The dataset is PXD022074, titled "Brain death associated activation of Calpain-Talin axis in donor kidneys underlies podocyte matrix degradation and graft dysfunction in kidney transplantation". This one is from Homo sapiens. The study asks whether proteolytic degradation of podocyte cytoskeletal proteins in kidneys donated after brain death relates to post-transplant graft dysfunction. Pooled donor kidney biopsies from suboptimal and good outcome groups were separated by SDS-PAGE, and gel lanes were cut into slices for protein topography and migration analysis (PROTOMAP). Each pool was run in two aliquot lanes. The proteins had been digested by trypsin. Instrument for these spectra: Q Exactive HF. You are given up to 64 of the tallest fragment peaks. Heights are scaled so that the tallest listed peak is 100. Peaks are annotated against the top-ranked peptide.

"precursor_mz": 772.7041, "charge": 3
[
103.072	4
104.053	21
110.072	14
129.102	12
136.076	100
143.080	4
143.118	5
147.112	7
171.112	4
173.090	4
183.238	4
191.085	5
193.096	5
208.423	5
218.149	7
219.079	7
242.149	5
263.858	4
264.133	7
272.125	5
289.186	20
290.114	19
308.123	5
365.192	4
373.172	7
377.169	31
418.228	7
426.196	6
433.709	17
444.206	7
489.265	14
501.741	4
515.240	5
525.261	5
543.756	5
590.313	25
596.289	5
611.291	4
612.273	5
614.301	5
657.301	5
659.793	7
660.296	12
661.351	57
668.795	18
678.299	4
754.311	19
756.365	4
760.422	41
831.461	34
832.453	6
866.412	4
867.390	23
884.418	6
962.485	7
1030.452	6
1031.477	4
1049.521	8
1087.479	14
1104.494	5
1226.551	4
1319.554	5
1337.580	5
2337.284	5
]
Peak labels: 104.053 imm(M), 110.072 imm(H), 129.102 y(1)-H2O, 136.076 imm(Y), 143.080 int(AA), 143.118 int(AV-CO), 147.112 y(1), 171.112 int(AV), 173.090 int(AT), 191.085 int(SM-CO), 218.149 y(2), 219.079 int(SM), 242.149 int(AVA), 264.133 a(2), 272.125 int(AEA), 289.186 y(3), 290.114 int(SMA), 308.123 int(GYS), 365.192 int(IHN), 373.172 int(ATAE), 377.169 b(6)-H2O++, 418.228 y(4), 433.709 b(7)-H2O++, 489.265 y(5), 515.240 b(8)-H2O++, 525.261 y(11)++, 543.756 b(9)-H2O++, 590.313 y(6), 657.301 b(5), 661.351 y(7), 668.795 b(11)-H2O++, 754.311 b(6)-NH3, 760.422 y(8), 831.461 y(9), 866.412 b(7)-H2O, 867.390 b(7)-NH3, 884.418 b(7), 962.485 y(10), 1030.452 b(8)-NH3, 1049.521 y(11), 1087.479 b(9)-NH3, 1104.494 b(9), 1337.580 b(11)-NH3
Peptide call: QYDIHNLYGYSMAVATAEAAK
Estimated confidence: almost certain, 99%
Modifications: none
Precursor mass error: +0.5 ppm
Explained intensity: 85%
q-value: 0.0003
Protein match: Maltase-glucoamylase (MGAM, O43451)
Measured neutral mass: 2315.090 Da
Order not shown by the fragments: Q1-H5, N6-L7, Y8-G9